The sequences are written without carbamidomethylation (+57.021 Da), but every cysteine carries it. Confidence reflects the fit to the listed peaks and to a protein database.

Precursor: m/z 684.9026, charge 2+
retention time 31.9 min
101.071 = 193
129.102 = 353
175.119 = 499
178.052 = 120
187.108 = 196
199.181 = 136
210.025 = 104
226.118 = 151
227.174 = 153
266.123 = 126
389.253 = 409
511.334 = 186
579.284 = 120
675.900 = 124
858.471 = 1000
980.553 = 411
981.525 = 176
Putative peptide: IIQRPGSVELTR (0.90)
Chemical formula: C59H105N19O18 | Calculated monoisotopic mass: 1367.7885 Da | Mass error: +1.6 ppm | Bonds covered: 4 of 11 | Species: Amycolatopsis mediterranei | Precursor neutral mass: 1367.791 Da | Residues the ladder does not order: Q3-R4, P5-E9, L10-T11
Peak labels:
y1 175.119
y3 389.253
y8 858.471
b2 227.174
b4 511.334
b9 980.553
a2 199.181
p-H2O++ 675.900
int. SV 187.108
Q immonium 101.071

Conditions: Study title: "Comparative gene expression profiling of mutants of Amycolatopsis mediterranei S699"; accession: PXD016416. The sample comes from Amycolatopsis mediterranei S699. Conditions of this sample: material: cells. Peptides were generated by digestion with trypsin. Instrument | Q Exactive.